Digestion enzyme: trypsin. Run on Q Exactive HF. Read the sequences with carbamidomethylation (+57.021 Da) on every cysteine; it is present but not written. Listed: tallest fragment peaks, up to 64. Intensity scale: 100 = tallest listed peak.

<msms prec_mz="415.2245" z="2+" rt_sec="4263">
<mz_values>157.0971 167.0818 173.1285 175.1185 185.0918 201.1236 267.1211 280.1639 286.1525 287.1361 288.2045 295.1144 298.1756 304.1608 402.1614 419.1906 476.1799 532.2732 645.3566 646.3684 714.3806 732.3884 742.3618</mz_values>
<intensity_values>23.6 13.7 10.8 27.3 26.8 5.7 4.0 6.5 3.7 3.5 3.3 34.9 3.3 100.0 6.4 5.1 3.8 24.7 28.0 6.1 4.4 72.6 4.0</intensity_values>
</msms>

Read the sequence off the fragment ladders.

Neutral precursor mass: 828.434 Da, from m/z 415.2245 at charge 2+.

Beginning at water plus a proton (19.018), read the y ions from the C-terminus:
y1 175.1185: +156.1007 = R
y2 304.1608: +129.0423 = E
y3 419.1906: +115.0298 = D
y4 532.2732: +113.0826 = L/I
y5 645.3566: +113.0834 = L/I
y6 732.3884: +87.0318 = S
End of the y ladder to MH+: 97.05 = P

b ladder, read from the N-terminal end, beginning with a proton (1.007):
b2 185.0918: +184.0845 = maybe P + S; order not shown
b3 298.1756: +113.0838 = L/I

The peptide PSILDER is the match, with a theoretical mass of 828.434 Da. The mass differences alone cannot distinguish L from I.

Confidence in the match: 99%
Peak identities: 175.1185 (y1); 304.1608 (y2); 419.1906 (y3); 532.2732 (y4); 645.3566 (y5); 732.3884 (y6); 185.0918 (b2); 298.1756 (b3); 286.1525 (y2-H2O); 287.1361 (y2-NH3); 402.1614 (y3-NH3); 714.3806 (y6-H2O); 167.0818 (b2-H2O); 280.1639 (b3-H2O); 157.0971 (a2); 173.1285 (internal SI-CO); 201.1236 (internal SI)